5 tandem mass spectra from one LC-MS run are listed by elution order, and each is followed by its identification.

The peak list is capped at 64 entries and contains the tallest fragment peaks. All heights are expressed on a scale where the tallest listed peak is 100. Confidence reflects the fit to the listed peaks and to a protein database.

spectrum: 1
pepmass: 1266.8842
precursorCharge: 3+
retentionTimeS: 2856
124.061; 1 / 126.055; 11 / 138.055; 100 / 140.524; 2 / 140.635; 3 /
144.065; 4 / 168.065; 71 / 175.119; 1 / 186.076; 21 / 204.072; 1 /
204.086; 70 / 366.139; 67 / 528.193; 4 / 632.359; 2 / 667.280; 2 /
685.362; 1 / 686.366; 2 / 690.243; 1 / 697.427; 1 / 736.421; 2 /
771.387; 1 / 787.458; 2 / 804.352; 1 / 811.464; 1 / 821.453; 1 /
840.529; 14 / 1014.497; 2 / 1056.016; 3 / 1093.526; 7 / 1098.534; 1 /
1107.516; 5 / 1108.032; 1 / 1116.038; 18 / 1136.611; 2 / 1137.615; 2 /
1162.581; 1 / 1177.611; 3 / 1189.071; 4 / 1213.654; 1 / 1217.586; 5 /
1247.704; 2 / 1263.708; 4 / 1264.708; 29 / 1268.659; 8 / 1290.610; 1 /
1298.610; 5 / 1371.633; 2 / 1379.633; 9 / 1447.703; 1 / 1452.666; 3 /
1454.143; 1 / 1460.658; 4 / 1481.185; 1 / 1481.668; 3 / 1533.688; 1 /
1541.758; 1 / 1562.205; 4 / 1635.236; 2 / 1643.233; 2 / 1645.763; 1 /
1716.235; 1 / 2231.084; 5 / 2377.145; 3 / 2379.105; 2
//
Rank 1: VASVININPN[+1768.6395]TTHSTGSC[+57.0215]R via the M+2 peak (confidence 0.90)
Fragment ions: 175.119 = y1 +R | 667.280 = y6 | 697.427 = b7 | 811.464 = b8 +N | 138.055 = ox HexNAc fragment | 144.065 = ox HexNAc fragment | 168.065 = ox HexNAc-2H2O | 186.076 = ox HexNAc-H2O | 204.086 = ox HexNAc | 366.139 = ox HexHexNAc | 528.193 = ox Hex2HexNAc | 1014.497 = Y0(2+) | 1116.038 = Y1(2+) | 1189.071 = Y1+Fuc(2+) | 1217.586 = Y2(2+) | 1290.610 = Y2+Fuc(2+) | 1298.610 = Y3(2+) | 1379.633 = Y4(2+) | 1460.658 = Y5(2+) | 2231.084 = Y1 | 2377.145 = Y1+Fuc

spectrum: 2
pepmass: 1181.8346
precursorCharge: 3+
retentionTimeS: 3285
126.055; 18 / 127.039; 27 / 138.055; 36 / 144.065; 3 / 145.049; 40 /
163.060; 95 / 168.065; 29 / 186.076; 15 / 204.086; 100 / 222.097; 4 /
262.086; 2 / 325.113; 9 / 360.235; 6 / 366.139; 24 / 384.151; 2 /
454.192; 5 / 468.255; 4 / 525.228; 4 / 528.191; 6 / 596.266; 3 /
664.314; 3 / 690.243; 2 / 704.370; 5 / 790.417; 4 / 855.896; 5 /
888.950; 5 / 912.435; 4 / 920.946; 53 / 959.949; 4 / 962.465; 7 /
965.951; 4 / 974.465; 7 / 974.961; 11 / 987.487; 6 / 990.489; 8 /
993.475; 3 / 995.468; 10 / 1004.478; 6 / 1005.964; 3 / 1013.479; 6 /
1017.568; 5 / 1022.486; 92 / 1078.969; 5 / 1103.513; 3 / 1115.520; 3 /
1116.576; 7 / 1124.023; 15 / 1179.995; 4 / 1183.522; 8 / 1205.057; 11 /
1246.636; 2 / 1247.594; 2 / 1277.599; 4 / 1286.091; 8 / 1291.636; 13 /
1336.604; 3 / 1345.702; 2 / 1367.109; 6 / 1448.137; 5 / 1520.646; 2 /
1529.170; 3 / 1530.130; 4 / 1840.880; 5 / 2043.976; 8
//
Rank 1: N[+1702.5813]M[+15.9949]SFVNDLTVTQDGRK (confidence 0.90)
Fragment ions: 360.235 = y3 +GRK | 704.370 = y6 +TQD | 1017.568 = y9 +LTV | 1246.636 = y11 +ND | 1345.702 = y12 +V | 790.417 = y14(2+) +SF | 262.086 = b2 +NM[+15.9949] | 138.055 = ox HexNAc fragment | 144.065 = ox HexNAc fragment | 168.065 = ox HexNAc-2H2O | 186.076 = ox HexNAc-H2O | 204.086 = ox HexNAc | 366.139 = ox HexHexNAc | 528.191 = ox Hex2HexNAc | 920.946 = Y0(2+) | 1022.486 = Y1(2+) | 1124.023 = Y2(2+) | 1205.057 = Y3(2+) | 1286.091 = Y4(2+) | 1367.109 = Y5(2+) | 1840.880 = Y0 | 2043.976 = Y1

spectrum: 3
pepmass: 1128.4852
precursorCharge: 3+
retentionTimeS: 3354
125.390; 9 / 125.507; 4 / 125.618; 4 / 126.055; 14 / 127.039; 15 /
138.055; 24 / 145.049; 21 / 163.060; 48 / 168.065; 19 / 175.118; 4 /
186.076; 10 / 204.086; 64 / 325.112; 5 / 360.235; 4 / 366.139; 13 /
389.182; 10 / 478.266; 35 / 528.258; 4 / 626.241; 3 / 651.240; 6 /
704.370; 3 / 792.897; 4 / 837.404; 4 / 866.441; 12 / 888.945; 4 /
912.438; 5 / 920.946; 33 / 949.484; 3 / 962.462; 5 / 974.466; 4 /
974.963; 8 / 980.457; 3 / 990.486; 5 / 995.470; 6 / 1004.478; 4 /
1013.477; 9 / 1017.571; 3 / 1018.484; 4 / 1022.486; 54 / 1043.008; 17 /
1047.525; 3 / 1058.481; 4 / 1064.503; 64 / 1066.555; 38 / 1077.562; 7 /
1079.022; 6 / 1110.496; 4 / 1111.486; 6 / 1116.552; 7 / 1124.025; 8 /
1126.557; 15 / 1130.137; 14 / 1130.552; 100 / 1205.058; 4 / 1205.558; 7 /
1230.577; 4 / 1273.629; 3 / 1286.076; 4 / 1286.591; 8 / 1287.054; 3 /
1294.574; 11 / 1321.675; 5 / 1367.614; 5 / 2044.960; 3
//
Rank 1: N[+1540.5285]M[+15.9949]SFVNDLTVTQDGRK via the M+2 peak (confidence 0.90)
Fragment ions: 360.235 = y3 +GRK | 704.370 = y6 +TQD | 1017.571 = y9 +LTV | 138.055 = ox HexNAc fragment | 168.065 = ox HexNAc-2H2O | 186.076 = ox HexNAc-H2O | 204.086 = ox HexNAc | 366.139 = ox HexHexNAc | 920.946 = Y0(2+) | 1022.486 = Y1(2+) | 1124.025 = Y2(2+) | 1205.058 = Y3(2+) | 1286.076 = Y4(2+) | 1205.558 = Y3(2+)+i

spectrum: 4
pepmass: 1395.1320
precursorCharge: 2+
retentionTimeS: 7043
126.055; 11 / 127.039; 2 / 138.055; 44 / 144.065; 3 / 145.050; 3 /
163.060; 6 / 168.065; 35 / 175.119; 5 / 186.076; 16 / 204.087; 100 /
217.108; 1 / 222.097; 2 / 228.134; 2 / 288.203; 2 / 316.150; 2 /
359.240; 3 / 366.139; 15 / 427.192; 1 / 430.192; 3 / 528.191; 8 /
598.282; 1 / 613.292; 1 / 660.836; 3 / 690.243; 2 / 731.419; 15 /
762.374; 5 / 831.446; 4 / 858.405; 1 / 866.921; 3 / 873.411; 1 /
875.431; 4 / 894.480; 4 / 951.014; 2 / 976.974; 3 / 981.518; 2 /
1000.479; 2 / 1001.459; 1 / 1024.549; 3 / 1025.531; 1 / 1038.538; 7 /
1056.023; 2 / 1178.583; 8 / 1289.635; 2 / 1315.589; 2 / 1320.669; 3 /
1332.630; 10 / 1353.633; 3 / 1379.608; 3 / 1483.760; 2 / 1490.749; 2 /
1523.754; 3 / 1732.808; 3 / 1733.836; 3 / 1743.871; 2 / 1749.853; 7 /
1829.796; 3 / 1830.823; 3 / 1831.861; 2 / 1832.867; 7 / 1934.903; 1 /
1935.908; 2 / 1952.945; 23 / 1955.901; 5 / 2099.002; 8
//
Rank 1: SDLNPANGSYPFQALR plus an N-glycan near 1038 Da; its composition is open, taking the precursor as the M+1 isotope peak (confidence 0.90)
Fragment ions: 175.119 = y1 +R | 288.203 = y2 +L | 359.240 = y3 +A | 731.419 = y6 +PFQ | 894.480 = y7 +Y | 981.518 = y8 +S | 1038.538 = y9 +G | 1320.669 = y12 +PAN | 660.836 = y12(2+) | 316.150 = b3 +SDL | 430.192 = b4 +N | 598.282 = b6 +PA | 138.055 = ox HexNAc fragment | 144.065 = ox HexNAc fragment | 168.065 = ox HexNAc-2H2O | 186.076 = ox HexNAc-H2O | 204.087 = ox HexNAc | 366.139 = ox HexHexNAc | 528.191 = ox Hex2HexNAc | 875.431 = Y0(2+) | 976.974 = Y1(2+) | 1749.853 = Y0 | 1952.945 = Y1 | 2099.002 = Y1+Fuc | 228.134 = int LN | 427.192 = int PANGS

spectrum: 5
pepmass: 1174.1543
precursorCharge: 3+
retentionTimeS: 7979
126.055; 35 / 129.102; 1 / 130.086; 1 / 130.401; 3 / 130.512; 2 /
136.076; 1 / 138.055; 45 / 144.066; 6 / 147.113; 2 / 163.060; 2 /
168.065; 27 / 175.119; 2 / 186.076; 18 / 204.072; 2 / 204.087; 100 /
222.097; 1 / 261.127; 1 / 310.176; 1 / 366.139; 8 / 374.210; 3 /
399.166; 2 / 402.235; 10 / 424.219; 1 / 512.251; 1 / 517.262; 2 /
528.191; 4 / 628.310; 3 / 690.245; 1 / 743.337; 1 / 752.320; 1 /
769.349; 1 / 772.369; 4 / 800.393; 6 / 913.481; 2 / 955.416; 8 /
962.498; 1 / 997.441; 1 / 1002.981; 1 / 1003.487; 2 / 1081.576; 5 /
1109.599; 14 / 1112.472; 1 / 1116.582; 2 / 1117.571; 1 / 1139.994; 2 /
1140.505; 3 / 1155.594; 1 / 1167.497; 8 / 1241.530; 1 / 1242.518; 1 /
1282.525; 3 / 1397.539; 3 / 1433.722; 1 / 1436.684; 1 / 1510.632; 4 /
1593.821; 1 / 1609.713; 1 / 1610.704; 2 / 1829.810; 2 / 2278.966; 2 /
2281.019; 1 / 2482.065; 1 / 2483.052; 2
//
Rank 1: NATYGYVLDDPDPDDGFNYK with an N-glycan of about 1241 Da, composition not settled (confidence 0.90)
Fragment ions: 147.113 = y1 +K | 310.176 = y2 +Y | 424.219 = y3 +N | 628.310 = y5 +GF | 743.337 = y6 +D | 955.416 = y8 +PD | 1167.497 = y10 +PD | 1282.525 = y11 +D | 1397.539 = y12 +D | 1510.632 = y13 +L | 1609.713 = y14 +V | 769.349 = b7 | 129.102 = y1-H2O | 130.086 = y1-NH3 | 752.320 = b7-NH3 | 138.055 = ox HexNAc fragment | 144.066 = ox HexNAc fragment | 168.065 = ox HexNAc-2H2O | 186.076 = ox HexNAc-H2O | 204.087 = ox HexNAc | 366.139 = ox HexHexNAc | 528.191 = ox Hex2HexNAc | 1139.994 = Y0(2+) | 1241.530 = Y1(2+) | 2278.966 = Y0 | 2482.065 = Y1 | 136.076 = imm(Y) | 1140.505 = Y0(2+)+i | 1610.704 = y14+i | 2483.052 = Y1+i

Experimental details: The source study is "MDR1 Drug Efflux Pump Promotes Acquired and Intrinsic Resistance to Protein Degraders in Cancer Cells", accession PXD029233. Origin (species): Homo sapiens. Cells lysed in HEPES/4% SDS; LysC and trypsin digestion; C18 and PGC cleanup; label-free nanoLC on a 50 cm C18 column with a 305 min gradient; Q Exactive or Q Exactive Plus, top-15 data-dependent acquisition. The peptides come from proteins digested with trypsin. Precursors were fragmented using HCD.